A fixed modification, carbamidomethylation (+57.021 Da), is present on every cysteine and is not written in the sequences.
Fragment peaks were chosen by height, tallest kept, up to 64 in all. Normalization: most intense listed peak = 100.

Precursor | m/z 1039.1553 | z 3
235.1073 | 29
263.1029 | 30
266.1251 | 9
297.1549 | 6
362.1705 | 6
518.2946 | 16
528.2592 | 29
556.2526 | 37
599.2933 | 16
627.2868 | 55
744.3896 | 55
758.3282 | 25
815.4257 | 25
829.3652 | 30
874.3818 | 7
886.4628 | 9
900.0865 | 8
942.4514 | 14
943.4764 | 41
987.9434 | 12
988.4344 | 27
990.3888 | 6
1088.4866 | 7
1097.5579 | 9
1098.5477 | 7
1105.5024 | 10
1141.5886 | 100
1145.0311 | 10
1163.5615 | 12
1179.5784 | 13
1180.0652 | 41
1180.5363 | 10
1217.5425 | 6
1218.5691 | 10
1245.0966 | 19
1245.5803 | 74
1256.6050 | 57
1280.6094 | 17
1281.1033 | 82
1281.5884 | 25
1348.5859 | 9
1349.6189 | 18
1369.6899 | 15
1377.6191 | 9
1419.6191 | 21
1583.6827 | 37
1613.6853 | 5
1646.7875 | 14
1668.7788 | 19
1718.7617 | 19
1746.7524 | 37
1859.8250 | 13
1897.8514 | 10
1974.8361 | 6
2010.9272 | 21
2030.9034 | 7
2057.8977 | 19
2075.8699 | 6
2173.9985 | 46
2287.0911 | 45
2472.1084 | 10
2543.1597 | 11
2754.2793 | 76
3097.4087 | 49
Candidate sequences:
#1 DFVGHAMALYLNDNYLDTPGAAPETIER and a sodium ion in place of a proton (+21.982 Da), position not fixed by the fragments	90%
Protein's organism: Sordaria macrospora | Neutral mass: 3114.444 Da
Ion assignments:
235.1073 | 29 [a2]
263.1029 | 30 [b2]
266.1251 | 9 [int. GHA]
297.1549 | 6 [int. PGAA]
362.1705 | 6 [b3]
518.2946 | 16 [y4]
528.2592 | 29 [a5]
556.2526 | 37 [b5]
599.2933 | 16 [a6]
627.2868 | 55 [b6]
744.3896 | 55 [y6]
758.3282 | 25 [b7]
815.4257 | 25 [y7]
829.3652 | 30 [b8]
874.3818 | 7 [?]
886.4628 | 9 [y8]
900.0865 | 8 [?]
942.4514 | 14 [b9]
943.4764 | 41 [y9]
987.9434 | 12 [b17++]
988.4344 | 27 [?]
990.3888 | 6 [?]
1088.4866 | 7 [?]
1097.5579 | 9 [?]
1098.5477 | 7 [?]
1105.5024 | 10 [b10]
1141.5886 | 100 [y11]
1145.0311 | 10 [?]
1163.5615 | 12 [?]
1179.5784 | 13 [y21++]
1180.0652 | 41 [?]
1180.5363 | 10 [?]
1217.5425 | 6 [?]
1218.5691 | 10 [?]
1245.0966 | 19 [y22++]
1245.5803 | 74 [?]
1256.6050 | 57 [y12]
1280.6094 | 17 [y23++]
1281.1033 | 82 [?]
1281.5884 | 25 [?]
1348.5859 | 9 [?]
1349.6189 | 18 [?]
1369.6899 | 15 [y13]
1377.6191 | 9 [y25++]
1419.6191 | 21 [?]
1583.6827 | 37 [b14]
1613.6853 | 5 [?]
1646.7875 | 14 [y15]
1668.7788 | 19 [?]
1718.7617 | 19 [a15]
1746.7524 | 37 [b15]
1859.8250 | 13 [b16]
1897.8514 | 10 [y17]
1974.8361 | 6 [b17]
2010.9272 | 21 [y18]
2030.9034 | 7 [?]
2057.8977 | 19 [b18-H2O]
2075.8699 | 6 [?]
2173.9985 | 46 [y19]
2287.0911 | 45 [y20]
2472.1084 | 10 [y22-NH3]
2543.1597 | 11 [y23-NH3]
2754.2793 | 76 [y25]
3097.4087 | 49 [?]

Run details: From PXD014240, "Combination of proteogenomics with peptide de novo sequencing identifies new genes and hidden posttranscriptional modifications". This one is from Sordaria macrospora. Experimental condition: strain: R19027 (wild type); genotype: wild type; genome: PRJNA391581; material: mycelium; time: 7 days; medium: BMM liquid medium; method: trypsin digestion, pH 8. Cleavage enzyme: trypsin.